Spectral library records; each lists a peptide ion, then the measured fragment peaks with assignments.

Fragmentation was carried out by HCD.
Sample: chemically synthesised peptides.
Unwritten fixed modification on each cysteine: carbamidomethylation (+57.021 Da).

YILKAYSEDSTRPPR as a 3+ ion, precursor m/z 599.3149
110.071  4%
129.102  40%
136.076  29% (imm(Y))
147.113  5%
163.071  6%
173.128  14%
175.120  4% (y1)
199.108  5%
201.123  24%
215.139  4%
242.186  12% (int LK)
244.165  7%
249.159  53% (a2)
277.154  31% (b2)
357.206  25% (y6^2+)
369.223  12% (y3)
402.236  9%
414.718  5% (y7^2+)
449.247  5%
449.744  15%
469.572  13% (y12^3+)
507.265  11% (y13^3+)
522.758  9% (y9^2+)
545.290  4%
580.302  4%
580.638  8%
604.289  38% (y10^2+)
639.807  100% (y11^2+)
695.341  6% (y12-NH3^2+)
699.376  12%
703.854  61% (y12^2+)
713.404  4% (y6)
744.389  4%
751.888  6% (y13-NH3^2+)
760.396  80% (y13^2+)
786.411  10%
801.430  5%
897.482  15%
898.481  28%
997.556  7%
Assignment confidence: confident

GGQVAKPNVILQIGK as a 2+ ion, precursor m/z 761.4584
129.102  73% (y1-H2O)
147.111  21% (y1)
175.116  17%
204.133  34% (y2)
242.147  14%
243.108  48% (b3)
258.106  12%
274.184  20%
314.177  15%
317.217  32% (y3)
342.172  27% (b4)
368.188  23% (b8-NH3^2+)
385.211  17%
413.212  42% (b5)
445.273  15% (y4)
484.270  27%
502.223  27%
536.227  24%
558.354  13% (y5)
597.349  22%
615.302  21%
654.359  15%
729.394  46%
730.376  19%
733.345  21%
740.360  13%
743.390  13%
744.354  25%
752.356  32%
752.858  36%
851.455  14% (b9)
964.568  33% (b10)
981.605  100% (y9)
983.595  13%
1077.613  19% (b11)
1109.679  16% (y10)
1110.681  17% (y10 isotope)
1180.716  26% (y11)
1205.667  18%
1318.753  17% (b13)
Assignment confidence: confident

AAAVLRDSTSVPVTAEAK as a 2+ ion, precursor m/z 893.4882
129.102  15% (y1-H2O)
130.086  8% (y1-NH3)
147.113  14% (y1)
169.134  7% (int VP-CO)
173.092  8% (int TA)
197.128  9% (int VP)
214.118  6% (b3)
218.150  32% (y2)
280.165  20% (int PVT-H2O)
298.176  15% (int PVT)
302.134  7% (int TAE)
313.187  5% (b4)
329.181  12% (y3-H2O)
347.192  10% (y3)
351.202  6%
369.211  6% (int PVTA)
418.229  12% (y4)
477.754  7% (b10-H2O^2+)
498.256  11% (int PVTAE)
519.276  20% (y5)
527.285  6% (b11-H2O^2+)
569.296  5% (int PVTAEA)
697.396  10% (b7)
715.398  33% (y7)
884.492  6%
954.497  10% (b10-H2O)
972.511  22% (b10)
1041.570  5%
1043.583  52% (a11)
1053.571  7% (b11-H2O)
1071.578  100% (b11)
1239.703  22% (a13)
1267.699  21% (b13)
1340.748  5% (a14)
1368.755  7% (b14)
1411.782  10% (a15)
1439.794  8% (b15)
1540.830  13% (a16)
1568.825  22% (b16)
1639.858  6% (b17)
Assignment confidence: confident